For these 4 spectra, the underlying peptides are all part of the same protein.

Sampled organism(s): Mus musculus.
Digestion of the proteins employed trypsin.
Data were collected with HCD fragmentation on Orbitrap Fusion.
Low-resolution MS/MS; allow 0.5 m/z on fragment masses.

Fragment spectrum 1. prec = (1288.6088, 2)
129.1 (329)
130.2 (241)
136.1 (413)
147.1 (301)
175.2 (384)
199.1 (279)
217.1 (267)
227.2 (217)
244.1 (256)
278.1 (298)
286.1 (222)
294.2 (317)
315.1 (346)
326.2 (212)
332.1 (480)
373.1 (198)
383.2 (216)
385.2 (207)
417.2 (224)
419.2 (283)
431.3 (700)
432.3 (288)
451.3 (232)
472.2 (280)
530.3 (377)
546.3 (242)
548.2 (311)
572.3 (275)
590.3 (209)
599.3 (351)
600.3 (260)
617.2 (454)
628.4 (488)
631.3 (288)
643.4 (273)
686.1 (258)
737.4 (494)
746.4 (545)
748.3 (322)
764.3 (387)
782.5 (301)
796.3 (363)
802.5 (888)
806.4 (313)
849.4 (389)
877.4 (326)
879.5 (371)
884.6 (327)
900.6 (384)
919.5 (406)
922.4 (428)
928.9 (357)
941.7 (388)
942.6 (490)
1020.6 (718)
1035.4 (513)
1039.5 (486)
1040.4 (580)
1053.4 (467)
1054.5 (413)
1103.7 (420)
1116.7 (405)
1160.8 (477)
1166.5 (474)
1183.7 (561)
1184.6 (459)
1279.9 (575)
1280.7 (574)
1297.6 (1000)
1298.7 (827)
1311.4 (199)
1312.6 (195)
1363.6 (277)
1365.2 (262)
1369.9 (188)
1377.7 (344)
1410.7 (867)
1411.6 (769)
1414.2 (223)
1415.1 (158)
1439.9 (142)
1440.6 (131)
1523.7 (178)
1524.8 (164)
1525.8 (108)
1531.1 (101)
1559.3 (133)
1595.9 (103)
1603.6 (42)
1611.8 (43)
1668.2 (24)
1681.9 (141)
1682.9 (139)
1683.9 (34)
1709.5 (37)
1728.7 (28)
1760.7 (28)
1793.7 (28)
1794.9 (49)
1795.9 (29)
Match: ESSEDSFLSAIINYTNSSTVHFK - very strong, 99%
Ions assigned: 147.1 -> y1+; 294.2 -> y2+; 431.3 -> y3+; 530.3 -> y4+; 631.3 -> y5+; 919.5 -> y8+; 1020.6 -> y9+; 1183.7 -> y10+; 1297.6 -> y11+; 1410.7 -> y12+; 1523.7 -> y13+; 1681.9 -> y15+; 1794.9 -> y16+; 217.1 -> b2+; 548.2 -> b5+; 782.5 -> b7+; 1053.4 -> b10+; 1166.5 -> b11+; 129.1 -> y1-H2O+; 199.1 -> b2-H2O+; 286.1 -> b3-H2O+; 617.2 -> b6-H2O+; 764.3 -> b7-H2O+; 877.4 -> b8-H2O+; 1035.4 -> b10-H2O+; 1279.9 -> precursor-H2O++; 136.1 -> Imm-Y; 1184.6 -> y10+ M+1; 1298.7 -> y11+ M+1; 1411.6 -> y12+ M+1; 1524.8 -> y13+ M+1; 1682.9 -> y15+ M+1; 1795.9 -> y16+ M+1

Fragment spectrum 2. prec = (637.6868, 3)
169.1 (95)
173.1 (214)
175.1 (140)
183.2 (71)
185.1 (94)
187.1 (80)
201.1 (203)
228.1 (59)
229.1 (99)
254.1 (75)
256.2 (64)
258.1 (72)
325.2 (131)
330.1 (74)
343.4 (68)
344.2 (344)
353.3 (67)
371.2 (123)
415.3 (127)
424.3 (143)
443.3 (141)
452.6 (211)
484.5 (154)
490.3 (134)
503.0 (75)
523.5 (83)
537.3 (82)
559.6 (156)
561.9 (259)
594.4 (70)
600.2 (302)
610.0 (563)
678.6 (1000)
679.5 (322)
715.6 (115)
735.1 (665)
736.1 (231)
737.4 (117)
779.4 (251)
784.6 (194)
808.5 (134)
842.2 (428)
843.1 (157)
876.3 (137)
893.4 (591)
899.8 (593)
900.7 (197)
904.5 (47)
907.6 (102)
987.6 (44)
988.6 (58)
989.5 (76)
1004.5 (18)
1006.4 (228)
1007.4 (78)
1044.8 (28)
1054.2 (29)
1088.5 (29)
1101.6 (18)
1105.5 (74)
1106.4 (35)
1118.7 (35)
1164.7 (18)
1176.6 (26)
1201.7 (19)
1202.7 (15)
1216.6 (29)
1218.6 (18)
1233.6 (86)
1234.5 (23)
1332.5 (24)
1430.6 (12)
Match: IDDVLHTLTGAMSLLRR - very strong, 99%
Ions assigned: 175.1 -> y1+; 1004.5 -> y9+; 503.0 -> y9++; 559.6 -> y10++; 1218.6 -> y11+; 610.0 -> y11++; 678.6 -> y12++; 735.1 -> y13++; 490.3 -> y13+++; 784.6 -> y14++; 523.5 -> y14+++; 842.2 -> y15++; 561.9 -> y15+++; 899.8 -> y16++; 600.2 -> y16+++; 229.1 -> b2+; 344.2 -> b3+; 443.3 -> b4+; 907.6 -> b8+; 987.6 -> y9-NH3+; 1118.7 -> b11-H2O+; 201.1 -> a2+; 415.3 -> a4+; 452.6 -> y8++ or y12+++

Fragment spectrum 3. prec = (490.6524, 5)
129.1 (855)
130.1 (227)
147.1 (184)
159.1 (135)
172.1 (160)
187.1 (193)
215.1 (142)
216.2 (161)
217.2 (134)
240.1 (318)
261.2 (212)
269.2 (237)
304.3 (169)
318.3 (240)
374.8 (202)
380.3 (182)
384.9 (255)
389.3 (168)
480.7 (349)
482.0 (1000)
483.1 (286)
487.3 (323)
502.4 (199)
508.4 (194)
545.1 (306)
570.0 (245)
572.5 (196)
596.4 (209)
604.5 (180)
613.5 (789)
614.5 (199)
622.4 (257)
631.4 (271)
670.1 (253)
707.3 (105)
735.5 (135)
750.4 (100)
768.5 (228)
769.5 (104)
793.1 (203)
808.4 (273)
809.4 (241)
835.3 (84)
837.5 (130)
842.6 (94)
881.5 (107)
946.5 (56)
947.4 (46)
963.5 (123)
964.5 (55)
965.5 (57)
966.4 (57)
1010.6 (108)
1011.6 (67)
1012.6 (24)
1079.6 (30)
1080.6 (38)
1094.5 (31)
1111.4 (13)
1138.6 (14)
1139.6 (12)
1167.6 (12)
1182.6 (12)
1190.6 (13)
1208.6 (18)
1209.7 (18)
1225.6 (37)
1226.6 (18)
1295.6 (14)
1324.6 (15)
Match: QQQMHIVDMLSKEIHELQNK - very strong, 99%
Ions assigned: 147.1 -> y1+; 261.2 -> y2+; 389.3 -> y3+; 502.4 -> y4+; 631.4 -> y5+; 768.5 -> y6+; 384.9 -> y6++; 881.5 -> y7+; 1010.6 -> y8+; 1138.6 -> y9+; 570.0 -> y9++; 1225.6 -> y10+; 613.5 -> y10++; 670.1 -> y11++; 735.5 -> y12++; 793.1 -> y13++; 842.6 -> y14++; 480.7 -> b12+++; 129.1 -> y1-H2O+; 750.4 -> y6-H2O+; 240.1 -> b2-NH3+; 963.5 -> b8-NH3+; 1094.5 -> b9-NH3+; 965.5 -> b16-H2O++; 487.3 -> precursor-H2O^5; 769.5 -> y6+ M+1; 964.5 -> b8-NH3+ M+1; 1011.6 -> y8+ M+1; 1139.6 -> y9+ M+1; 1226.6 -> y10+ M+1

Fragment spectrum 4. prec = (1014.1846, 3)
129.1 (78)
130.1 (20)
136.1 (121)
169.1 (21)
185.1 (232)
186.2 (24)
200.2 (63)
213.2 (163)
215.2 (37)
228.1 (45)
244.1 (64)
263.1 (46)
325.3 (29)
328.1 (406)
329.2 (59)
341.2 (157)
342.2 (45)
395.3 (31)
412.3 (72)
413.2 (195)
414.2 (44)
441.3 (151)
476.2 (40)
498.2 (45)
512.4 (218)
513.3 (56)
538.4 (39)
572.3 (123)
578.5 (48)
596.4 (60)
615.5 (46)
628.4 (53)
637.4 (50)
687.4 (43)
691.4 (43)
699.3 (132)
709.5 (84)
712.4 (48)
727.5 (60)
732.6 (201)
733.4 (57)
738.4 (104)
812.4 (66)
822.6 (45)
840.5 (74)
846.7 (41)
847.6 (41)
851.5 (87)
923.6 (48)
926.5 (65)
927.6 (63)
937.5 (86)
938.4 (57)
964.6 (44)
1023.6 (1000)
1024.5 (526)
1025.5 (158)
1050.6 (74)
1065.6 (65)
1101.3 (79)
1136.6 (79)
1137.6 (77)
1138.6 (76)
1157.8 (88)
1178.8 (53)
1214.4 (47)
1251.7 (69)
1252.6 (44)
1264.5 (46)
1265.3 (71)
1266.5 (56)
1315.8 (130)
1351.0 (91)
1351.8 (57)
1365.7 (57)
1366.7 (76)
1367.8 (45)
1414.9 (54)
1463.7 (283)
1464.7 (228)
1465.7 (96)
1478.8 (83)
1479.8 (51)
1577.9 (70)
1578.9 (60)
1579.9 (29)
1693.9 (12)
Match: IVQATTLLTMDKYVPDDIPNINSTCFK - very strong, 99%
Ions assigned: 498.2 -> y4+; 699.3 -> y6+; 812.4 -> y7+; 926.5 -> y8+; 1023.6 -> y9+; 512.4 -> y9++; 1136.6 -> y10+; 1251.7 -> y11+; 1366.7 -> y12+; 1463.7 -> y13+; 732.6 -> y13++; 1050.6 -> y18++; 1157.8 -> y20++; 1264.5 -> y22++; 1351.0 -> y24++; 1414.9 -> y25++; 213.2 -> b2+; 341.2 -> b3+; 412.3 -> b4+; 727.5 -> b7+; 840.5 -> b8+; 1315.8 -> b12+; 1478.8 -> b13+; 1577.9 -> b14+; 129.1 -> y1-H2O+; 596.4 -> b6-H2O+; 709.5 -> b7-H2O+; 822.6 -> b8-H2O+; 923.6 -> b9-H2O+; 185.1 -> a2+; 136.1 -> Imm-Y; 1024.5 -> y9+ M+1; 1252.6 -> y11+ M+1; 1367.8 -> y12+ M+1; 1464.7 -> y13+ M+1; 1479.8 -> b13+ M+1; 1578.9 -> b14+ M+1

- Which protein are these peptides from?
  Afadin (Afdn, Q9QZQ1).